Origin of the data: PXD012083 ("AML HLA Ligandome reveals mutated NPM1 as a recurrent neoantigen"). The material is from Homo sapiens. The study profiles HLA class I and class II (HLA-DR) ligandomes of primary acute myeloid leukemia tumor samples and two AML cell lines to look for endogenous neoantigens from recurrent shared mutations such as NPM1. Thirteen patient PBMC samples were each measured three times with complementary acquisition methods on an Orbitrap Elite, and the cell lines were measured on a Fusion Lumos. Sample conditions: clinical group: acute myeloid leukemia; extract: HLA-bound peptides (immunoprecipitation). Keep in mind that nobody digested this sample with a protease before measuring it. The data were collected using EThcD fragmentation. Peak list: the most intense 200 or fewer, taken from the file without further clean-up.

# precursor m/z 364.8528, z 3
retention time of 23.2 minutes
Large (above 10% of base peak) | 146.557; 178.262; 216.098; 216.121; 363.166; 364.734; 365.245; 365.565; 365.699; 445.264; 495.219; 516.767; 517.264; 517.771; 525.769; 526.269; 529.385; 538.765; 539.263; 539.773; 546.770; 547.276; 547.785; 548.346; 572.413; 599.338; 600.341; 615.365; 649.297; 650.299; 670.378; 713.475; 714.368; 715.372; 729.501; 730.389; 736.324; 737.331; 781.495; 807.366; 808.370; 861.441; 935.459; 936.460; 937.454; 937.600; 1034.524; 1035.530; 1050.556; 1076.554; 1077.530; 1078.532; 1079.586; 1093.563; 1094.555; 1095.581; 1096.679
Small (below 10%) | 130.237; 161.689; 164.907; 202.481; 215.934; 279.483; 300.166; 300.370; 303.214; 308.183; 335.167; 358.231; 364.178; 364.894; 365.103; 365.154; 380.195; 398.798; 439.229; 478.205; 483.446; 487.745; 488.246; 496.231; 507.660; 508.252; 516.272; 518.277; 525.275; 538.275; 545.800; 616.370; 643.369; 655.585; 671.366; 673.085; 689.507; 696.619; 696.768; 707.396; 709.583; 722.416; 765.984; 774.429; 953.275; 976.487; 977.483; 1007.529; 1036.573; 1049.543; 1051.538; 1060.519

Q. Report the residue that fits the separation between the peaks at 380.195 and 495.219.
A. gap=115.024; residue=aspartate (D); residue mass=115.027

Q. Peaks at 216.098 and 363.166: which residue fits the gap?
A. Gap: 147.068 | Match: phenylalanine (F) | Residue mass: 147.068

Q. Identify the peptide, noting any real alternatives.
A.
* TNFDGPSAKR - 99%

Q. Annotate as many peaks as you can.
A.
m/z 216.098: b2
m/z 303.214: y2
m/z 308.183: y6++
m/z 335.167: a3
m/z 358.231: z3
m/z 363.166: b3
m/z 380.195: c3
m/z 439.229: y8++
m/z 445.264: z4
m/z 487.745: y9-NH3++
m/z 488.246: y9-NH3++ iso1
m/z 495.219: c4
m/z 599.338: z6
m/z 600.341: z6 iso1
m/z 615.365: y6
m/z 616.370: y6 iso1
m/z 649.297: c6
m/z 650.299: c6 iso1
m/z 714.368: z7
m/z 715.372: z7+H
m/z 730.389: y7
m/z 736.324: c7
m/z 737.331: c7 iso1
m/z 807.366: c8
m/z 808.370: c8 iso1
m/z 861.441: z8
m/z 935.459: c9
m/z 936.460: c9 iso1
m/z 976.487: z9+H
m/z 977.483: z9+H iso1

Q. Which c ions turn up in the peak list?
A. c3, c4, c6, c7, c8 and c9.

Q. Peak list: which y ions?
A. y2, y6, y7 and y8.

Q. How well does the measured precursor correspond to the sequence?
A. The error is +0.5 ppm relative to the theoretical m/z of 364.8526.